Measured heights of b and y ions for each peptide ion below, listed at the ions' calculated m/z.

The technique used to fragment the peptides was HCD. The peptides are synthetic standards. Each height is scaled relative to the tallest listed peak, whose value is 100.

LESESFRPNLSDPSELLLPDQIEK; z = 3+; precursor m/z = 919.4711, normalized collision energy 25
• Mz 147.113 Int 7 "y1"
• Mz 243.134 Int 23 "b2"
• Mz 330.166 Int 4 "b3"
• Mz 517.298 Int 4 "y4"
• Mz 691.382 Int 22 "y12^2+"
• Mz 729.378 Int 100 "y6"
• Mz 736.854 Int 7 "b13^2+"
• Mz 780.370 Int 12 "b14^2+"
• Mz 792.412 Int 7 "y14^2+"
• Mz 842.462 Int 54 "y7"
• Mz 844.892 Int 30 "b15^2+"
• Mz 849.410 Int 11 "b7"
• Mz 901.434 Int 46 "b16^2+"
• Mz 955.546 Int 35 "y8"
• Mz 957.976 Int 20 "b17^2+"
• Mz 1014.518 Int 9 "b18^2+"
• Mz 1068.630 Int 9 "y9"
• Mz 1214.124 Int 6 "y21^2+"
• Mz 1257.640 Int 10 "y22^2+"
• Mz 1260.622 Int 6 "b11"
• Mz 1375.649 Int 30 "b12"
• Mz 1381.757 Int 9 "y12"

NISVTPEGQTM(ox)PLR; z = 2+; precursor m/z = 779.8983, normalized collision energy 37
• Mz 175.119 Int 21 "y1"
• Mz 228.134 Int 100 "b2"
• Mz 315.166 Int 21 "b3"
• Mz 385.256 Int 25 "y3"
• Mz 515.282 Int 4 "b5"
• Mz 522.761 Int 17 "y9^2+"
• Mz 532.291 Int 6 "y4"
• Mz 573.285 Int 6 "y10^2+"
• Mz 633.339 Int 7 "y5"
• Mz 761.397 Int 4 "y6"
• Mz 818.419 Int 18 "y7"
• Mz 947.461 Int 13 "y8"
• Mz 1044.514 Int 59 "y9"
• Mz 1145.562 Int 22 "y10"
• Mz 1244.630 Int 7 "y11"
• Mz 1331.662 Int 10 "y12"

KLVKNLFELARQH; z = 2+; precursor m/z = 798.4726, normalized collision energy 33
• Mz 156.077 Int 97 "y1"
• Mz 242.186 Int 20 "b2"
• Mz 284.135 Int 8 "y2"
• Mz 341.255 Int 58 "b3"
• Mz 440.236 Int 19 "y3"
• Mz 469.350 Int 24 "b4"
• Mz 511.274 Int 34 "y4"
• Mz 564.301 Int 8 "y9^2+"
• Mz 583.393 Int 7 "b5"
• Mz 624.358 Int 42 "y5"
• Mz 628.349 Int 32 "y10^2+"
• Mz 656.909 Int 11 "b11^2+"
• Mz 677.883 Int 26 "y11^2+"
• Mz 696.477 Int 10 "b6"
• Mz 720.938 Int 13 "b12^2+"
• Mz 734.425 Int 21 "y12^2+"
• Mz 753.400 Int 45 "y6"
• Mz 843.545 Int 5 "b7"
• Mz 900.469 Int 100 "y7"
• Mz 1013.553 Int 70 "y8"
• Mz 1127.596 Int 95 "y9"
• Mz 1255.691 Int 55 "y10"
• Mz 1354.759 Int 19 "y11"

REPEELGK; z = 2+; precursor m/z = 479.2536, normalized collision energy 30
• Mz 147.113 Int 51 "y1"
• Mz 204.134 Int 70 "y2"
• Mz 286.151 Int 8 "b2"
• Mz 317.218 Int 36 "y3"
• Mz 512.246 Int 23 "b4"
• Mz 641.289 Int 100 "b5"
• Mz 754.373 Int 53 "b6"
• Mz 811.394 Int 45 "b7"

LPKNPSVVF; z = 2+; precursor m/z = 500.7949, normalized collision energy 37
• Mz 166.086 Int 100 "y1"
• Mz 211.144 Int 8 "b2"
• Mz 265.155 Int 58 "y2"
• Mz 319.187 Int 15 "b6^2+"
• Mz 339.239 Int 10 "b3"
• Mz 364.223 Int 2 "y3"
• Mz 368.721 Int 3 "b7^2+"
• Mz 444.253 Int 6 "y8^2+"
• Mz 453.282 Int 28 "b4"
• Mz 548.308 Int 7 "y5"
• Mz 550.335 Int 2 "b5"
• Mz 637.367 Int 29 "b6"
• Mz 736.435 Int 86 "b7"
• Mz 790.446 Int 7 "y7"
• Mz 835.504 Int 10 "b8"
• Mz 887.499 Int 10 "y8"

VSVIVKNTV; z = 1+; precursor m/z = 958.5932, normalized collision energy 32
• Mz 187.108 Int 11 "b2"
• Mz 286.176 Int 57 "b3"
• Mz 333.177 Int 6 "y3"
• Mz 399.260 Int 100 "b4"
• Mz 461.272 Int 58 "y4"
• Mz 498.329 Int 21 "b5"
• Mz 560.340 Int 27 "y5"
• Mz 626.424 Int 7 "b6"
• Mz 673.424 Int 5 "y6"
• Mz 740.466 Int 28 "b7"
• Mz 841.514 Int 13 "b8"
• Mz 859.525 Int 3 "y8"

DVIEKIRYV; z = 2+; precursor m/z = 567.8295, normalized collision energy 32
• Mz 118.086 Int 2 "y1"
• Mz 215.103 Int 43 "b2"
• Mz 281.150 Int 3 "y2"
• Mz 328.187 Int 13 "b3"
• Mz 339.719 Int 7 "y5^2+"
• Mz 404.240 Int 9 "y6^2+"
• Mz 427.758 Int 12 "b7^2+"
• Mz 437.251 Int 15 "y3"
• Mz 457.229 Int 3 "b4"
• Mz 460.782 Int 44 "y7^2+"
• Mz 509.290 Int 4 "b8^2+"
• Mz 510.316 Int 14 "y8^2+"
• Mz 550.335 Int 32 "y4"
• Mz 678.430 Int 61 "y5"
• Mz 698.408 Int 3 "b6"
• Mz 807.472 Int 100 "y6"
• Mz 854.509 Int 2 "b7"
• Mz 920.556 Int 59 "y7"

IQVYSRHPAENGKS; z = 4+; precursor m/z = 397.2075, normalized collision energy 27
• Mz 106.050 Int 29 "y1"
• Mz 234.145 Int 12 "y2"
• Mz 242.150 Int 35 "b2"
• Mz 291.166 Int 9 "y3"
• Mz 341.218 Int 3 "b3"
• Mz 351.674 Int 100 "y7^2+"
• Mz 405.209 Int 17 "y4"
• Mz 415.871 Int 11 "y11^3+"
• Mz 432.555 Int 3 "b11^3+"
• Mz 442.741 Int 24 "b7^2+"
• Mz 448.893 Int 74 "y12^3+"
• Mz 491.267 Int 6 "b8^2+"
• Mz 491.580 Int 47 "y13^3+"
• Mz 498.254 Int 5 "y9^2+"
• Mz 534.252 Int 27 "y5"
• Mz 541.771 Int 24 "y10^2+"
• Mz 591.307 Int 8 "b10^2+"
• Mz 591.314 Int 8 "b5"
• Mz 605.289 Int 23 "y6"
• Mz 623.302 Int 77 "y11^2+"
• Mz 648.328 Int 6 "b11^2+"
• Mz 672.836 Int 9 "y12^2+"
• Mz 676.839 Int 7 "b12^2+"
• Mz 702.342 Int 16 "y7"
• Mz 747.415 Int 9 "b6"
• Mz 884.474 Int 3 "b7"

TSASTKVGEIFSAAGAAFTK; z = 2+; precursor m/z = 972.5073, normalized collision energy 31
• Mz 147.113 Int 15 "y1"
• Mz 189.087 Int 8 "b2"
• Mz 248.160 Int 28 "y2"
• Mz 260.124 Int 10 "b3"
• Mz 347.156 Int 8 "b4"
• Mz 395.229 Int 32 "y3"
• Mz 448.204 Int 10 "b5"
• Mz 466.266 Int 29 "y4"
• Mz 537.303 Int 10 "y5"
• Mz 576.299 Int 27 "b6"
• Mz 594.325 Int 33 "y6"
• Mz 665.362 Int 26 "y7"
• Mz 675.367 Int 62 "b7"
• Mz 704.359 Int 13 "b15^2+"
• Mz 732.389 Int 11 "b8"
• Mz 736.399 Int 15 "y8"
• Mz 739.878 Int 2 "b16^2+"
• Mz 748.909 Int 19 "y15^2+"
• Mz 775.396 Int 2 "b17^2+"
• Mz 799.433 Int 12 "y16^2+"
• Mz 823.431 Int 27 "y9"
• Mz 842.949 Int 11 "y17^2+"
• Mz 861.431 Int 12 "b9"
• Mz 878.467 Int 11 "y18^2+"
• Mz 921.983 Int 2 "y19^2+"
• Mz 970.499 Int 44 "y10"
• Mz 974.515 Int 15 "b10"
• Mz 1083.583 Int 24 "y11"
• Mz 1121.584 Int 10 "b11"
• Mz 1212.626 Int 14 "y12"
• Mz 1269.647 Int 100 "y13"
• Mz 1350.690 Int 8 "b14"
• Mz 1368.716 Int 56 "y14"
• Mz 1496.811 Int 12 "y15"
• Mz 1549.786 Int 4 "b17"
• Mz 1597.858 Int 3 "y16"

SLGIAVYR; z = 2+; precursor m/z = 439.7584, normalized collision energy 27
• Mz 175.119 Int 2 "y1"
• Mz 201.123 Int 19 "b2"
• Mz 254.648 Int 1 "y4^2+"
• Mz 258.145 Int 16 "b3"
• Mz 311.190 Int 1 "y5^2+"
• Mz 338.182 Int 3 "y2"
• Mz 371.229 Int 2 "b4"
• Mz 396.242 Int 1 "y7^2+"
• Mz 437.251 Int 6 "y3"
• Mz 442.266 Int 1 "b5"
• Mz 508.288 Int 39 "y4"
• Mz 621.372 Int 7 "y5"
• Mz 678.393 Int 100 "y6"
• Mz 791.477 Int 1 "y7"

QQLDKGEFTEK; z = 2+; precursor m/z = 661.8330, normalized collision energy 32
• Mz 147.113 Int 16 "y1"
• Mz 257.124 Int 9 "b2"
• Mz 276.155 Int 6 "y2"
• Mz 377.203 Int 9 "y3"
• Mz 477.232 Int 6 "y8^2+"
• Mz 524.259 Int 11 "b9^2+"
• Mz 524.271 Int 11 "y4"
• Mz 653.314 Int 100 "y5"
• Mz 710.336 Int 14 "y6"
• Mz 838.430 Int 12 "y7"
• Mz 953.457 Int 13 "y8"
• Mz 1066.542 Int 11 "y9"

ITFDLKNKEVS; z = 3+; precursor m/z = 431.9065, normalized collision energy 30
• Mz 106.050 Int 19 "y1"
• Mz 205.118 Int 31 "y2"
• Mz 215.139 Int 35 "b2"
• Mz 334.161 Int 1 "y3"
• Mz 352.701 Int 8 "y6^2+"
• Mz 409.243 Int 41 "y7^2+"
• Mz 462.256 Int 9 "y4"
• Mz 466.756 Int 27 "y8^2+"
• Mz 477.234 Int 11 "b4"
• Mz 540.290 Int 56 "y9^2+"
• Mz 545.301 Int 2 "b9^2+"
• Mz 576.299 Int 25 "y5"
• Mz 590.814 Int 100 "y10^2+"
• Mz 704.394 Int 26 "y6"
• Mz 817.478 Int 14 "y7"
• Mz 932.505 Int 25 "y8"
• Mz 1079.573 Int 1 "y9"